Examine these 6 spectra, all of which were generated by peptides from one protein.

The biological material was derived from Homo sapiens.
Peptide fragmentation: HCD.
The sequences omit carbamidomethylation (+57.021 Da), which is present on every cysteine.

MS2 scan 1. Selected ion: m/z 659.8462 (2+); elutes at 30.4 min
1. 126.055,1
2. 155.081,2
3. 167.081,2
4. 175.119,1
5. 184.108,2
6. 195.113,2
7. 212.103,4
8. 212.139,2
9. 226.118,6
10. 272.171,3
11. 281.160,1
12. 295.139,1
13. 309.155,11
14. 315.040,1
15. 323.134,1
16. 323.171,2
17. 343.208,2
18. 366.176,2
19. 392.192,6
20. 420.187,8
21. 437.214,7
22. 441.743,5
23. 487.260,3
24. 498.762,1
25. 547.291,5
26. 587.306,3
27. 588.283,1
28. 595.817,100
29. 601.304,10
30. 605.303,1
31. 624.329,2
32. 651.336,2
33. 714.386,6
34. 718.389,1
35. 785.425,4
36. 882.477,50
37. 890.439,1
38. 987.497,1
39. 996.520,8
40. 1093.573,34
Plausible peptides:
- AGPPNPAINGSAPR | 99%
Matched peaks:
m/z 595.817: y12++
m/z 882.477: y9
m/z 1093.573: y11
m/z 309.155: internal PPN
m/z 601.304: y6
m/z 996.520: y10
m/z 420.187: b5-NH3
m/z 437.214: b5
m/z 226.118: b3
m/z 714.386: y7
m/z 547.291: y11++
m/z 441.743: y9++
m/z 212.103: internal PN
m/z 785.425: y8
m/z 272.171: y2
m/z 487.260: y5
m/z 587.306: y12-NH3++
m/z 366.176: internal GPPN
m/z 624.329: y13++
m/z 184.108: internal PN-CO
m/z 651.336: precursor-NH3++
m/z 323.171: b4
m/z 155.081: internal GP
m/z 195.113: internal PP
m/z 343.208: y3
m/z 605.303: b7
m/z 498.762: y10++
m/z 588.283: b7-NH3
m/z 175.119: y1
m/z 718.389: b8

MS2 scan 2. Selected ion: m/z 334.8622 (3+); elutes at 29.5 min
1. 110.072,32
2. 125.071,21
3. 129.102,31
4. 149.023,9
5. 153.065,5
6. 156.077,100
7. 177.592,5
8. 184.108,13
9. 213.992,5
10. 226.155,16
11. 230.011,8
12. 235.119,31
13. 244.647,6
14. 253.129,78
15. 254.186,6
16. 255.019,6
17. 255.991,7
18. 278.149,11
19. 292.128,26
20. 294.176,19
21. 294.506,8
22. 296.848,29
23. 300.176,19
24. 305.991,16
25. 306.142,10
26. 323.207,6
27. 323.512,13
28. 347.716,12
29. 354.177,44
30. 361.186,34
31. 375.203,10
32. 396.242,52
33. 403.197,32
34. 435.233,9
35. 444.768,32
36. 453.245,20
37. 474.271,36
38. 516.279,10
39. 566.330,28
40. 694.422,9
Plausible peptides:
- NPPKLVTPH | 99%
Matched peaks:
m/z 156.077: y1
m/z 253.129: y2
m/z 396.242: y7++
m/z 354.177: y3
m/z 110.072: imm(H)
m/z 444.768: y8++
m/z 235.119: y2-H2O
m/z 296.848: y8+++
m/z 566.330: y5
m/z 292.128: b3-NH3
m/z 453.245: y4
m/z 226.155: internal PK
m/z 184.108: a2
m/z 347.716: y6++
m/z 694.422: y6
m/z 435.233: y4-H2O
m/z 323.207: internal PPK
m/z 177.592: y3++

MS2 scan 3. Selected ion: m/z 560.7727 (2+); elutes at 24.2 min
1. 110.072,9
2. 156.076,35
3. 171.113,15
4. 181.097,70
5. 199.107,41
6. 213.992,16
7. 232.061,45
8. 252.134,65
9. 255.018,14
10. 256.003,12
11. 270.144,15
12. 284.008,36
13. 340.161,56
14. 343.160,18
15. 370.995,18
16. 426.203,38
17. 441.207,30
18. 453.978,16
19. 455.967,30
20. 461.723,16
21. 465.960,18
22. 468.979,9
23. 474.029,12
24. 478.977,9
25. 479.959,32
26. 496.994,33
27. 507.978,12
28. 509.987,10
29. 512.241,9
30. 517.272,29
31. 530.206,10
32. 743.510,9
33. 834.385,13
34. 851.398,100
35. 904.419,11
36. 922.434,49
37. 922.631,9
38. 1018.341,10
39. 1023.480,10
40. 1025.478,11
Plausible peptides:
- PTAPNAQTPSH | 99%
Matched peaks:
m/z 851.398: y8
m/z 181.097: b2-H2O
m/z 252.134: b3-H2O
m/z 340.161: y3
m/z 922.434: y9
m/z 199.107: b2
m/z 426.203: y8++
m/z 156.076: y1
m/z 441.207: y4
m/z 461.723: y9++
m/z 270.144: b3
m/z 171.113: a2
m/z 904.419: y9-H2O
m/z 1023.480: y10
m/z 512.241: y10++
m/z 110.072: imm(H)

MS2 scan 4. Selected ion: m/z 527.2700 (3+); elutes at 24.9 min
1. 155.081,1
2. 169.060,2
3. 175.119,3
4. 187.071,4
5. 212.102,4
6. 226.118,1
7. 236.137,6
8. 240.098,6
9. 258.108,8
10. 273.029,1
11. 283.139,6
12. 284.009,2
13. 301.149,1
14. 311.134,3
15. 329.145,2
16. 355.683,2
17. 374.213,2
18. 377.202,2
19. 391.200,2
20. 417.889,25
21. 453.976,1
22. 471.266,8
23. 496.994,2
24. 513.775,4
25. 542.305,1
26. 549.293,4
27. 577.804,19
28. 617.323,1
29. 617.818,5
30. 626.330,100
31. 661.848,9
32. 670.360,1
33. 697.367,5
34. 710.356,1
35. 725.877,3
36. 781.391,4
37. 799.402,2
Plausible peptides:
- EGAAPGAARPTAPNAQT | 90%
Matched peaks:
m/z 626.330: y13++
m/z 577.804: y12++
m/z 661.848: y14++
m/z 258.108: b3
m/z 283.139: internal APN
m/z 240.098: b3-H2O
m/z 697.367: y15++
m/z 617.818: y13-NH3++
m/z 212.102: internal PN
m/z 781.391: b9
m/z 187.071: b2
m/z 513.775: y10++
m/z 549.293: y11++
m/z 311.134: b4-H2O
m/z 725.877: y16++
m/z 391.200: b9++
m/z 169.060: b2-H2O
m/z 329.145: b4
m/z 799.402: y8
m/z 301.149: y3-H2O
m/z 155.081: internal PG
m/z 617.323: y13-H2O++
m/z 226.118: internal APG

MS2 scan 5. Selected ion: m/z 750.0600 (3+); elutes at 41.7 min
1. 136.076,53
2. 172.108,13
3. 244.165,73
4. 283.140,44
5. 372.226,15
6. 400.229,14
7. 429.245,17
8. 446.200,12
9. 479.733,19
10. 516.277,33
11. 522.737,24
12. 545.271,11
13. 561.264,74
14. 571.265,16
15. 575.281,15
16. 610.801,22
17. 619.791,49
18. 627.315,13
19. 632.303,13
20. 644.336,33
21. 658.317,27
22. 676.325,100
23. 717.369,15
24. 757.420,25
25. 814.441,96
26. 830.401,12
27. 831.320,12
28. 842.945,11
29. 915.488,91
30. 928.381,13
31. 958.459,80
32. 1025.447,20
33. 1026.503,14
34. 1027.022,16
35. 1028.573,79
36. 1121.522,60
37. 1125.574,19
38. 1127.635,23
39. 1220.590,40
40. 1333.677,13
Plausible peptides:
- RESTTTPGQYVLTGLQSGQPK | 99%
Matched peaks:
m/z 676.325: b6
m/z 814.441: y8
m/z 915.488: y9
m/z 958.459: b9
m/z 1028.573: y10
m/z 561.264: b10++
m/z 244.165: y2
m/z 1121.522: b10
m/z 136.076: imm(Y)
m/z 283.140: internal PGQ
m/z 1220.590: b11
m/z 644.336: y6
m/z 516.277: y5
m/z 658.317: b6-H2O
m/z 757.420: y7
m/z 1127.635: y11
m/z 610.801: b11++
m/z 479.733: b9++
m/z 429.245: y4
m/z 575.281: b5
m/z 372.226: y3
m/z 1333.677: b12
m/z 627.315: y6-NH3
m/z 446.200: internal PGQY
m/z 830.401: b8
m/z 545.271: internal PGQYV

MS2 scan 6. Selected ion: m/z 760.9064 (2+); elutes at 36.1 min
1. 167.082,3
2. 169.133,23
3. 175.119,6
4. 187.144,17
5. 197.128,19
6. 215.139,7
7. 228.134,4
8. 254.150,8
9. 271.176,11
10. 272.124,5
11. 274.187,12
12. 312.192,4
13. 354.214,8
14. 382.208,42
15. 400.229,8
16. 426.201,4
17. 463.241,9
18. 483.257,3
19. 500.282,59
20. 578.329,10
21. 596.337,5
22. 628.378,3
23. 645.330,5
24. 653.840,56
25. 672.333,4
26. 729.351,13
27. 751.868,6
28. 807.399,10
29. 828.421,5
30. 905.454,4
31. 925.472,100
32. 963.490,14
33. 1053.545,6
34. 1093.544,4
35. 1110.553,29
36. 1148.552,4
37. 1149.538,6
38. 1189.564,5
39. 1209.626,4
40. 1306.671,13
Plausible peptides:
- TLPVGQPVGGDPEVR | 99%
Matched peaks:
m/z 925.472: y9
m/z 500.282: y4
m/z 653.840: y13++
m/z 382.208: internal PVGQ
m/z 1110.553: y11
m/z 197.128: b2-H2O
m/z 187.144: a2
m/z 729.351: y7
m/z 1306.671: y13
m/z 274.187: y2
m/z 578.329: b6-H2O
m/z 463.241: y9++
m/z 254.150: internal PVG
m/z 215.139: b2
m/z 175.119: y1
m/z 596.337: b6
m/z 645.330: y13-NH3++
m/z 828.421: y8
m/z 312.192: b3
m/z 1209.626: y12
m/z 426.201: internal PVGGD
m/z 672.333: y6
m/z 483.257: y4-NH3

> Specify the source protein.
SHC-transforming protein 1 (SHC1, P29353).

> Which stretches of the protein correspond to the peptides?
NPPKLVTPH (318-326), EGAAPGAARPTAPNAQT (370-386), PTAPNAQTPSH (379-389), TLPVGQPVGGDPEVR (393-407), AGPPNPAINGSAPR (443-456), RESTTTPGQYVLTGLQSGQPK (511-531).

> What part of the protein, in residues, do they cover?
Coverage = 79/583 residues = 14%.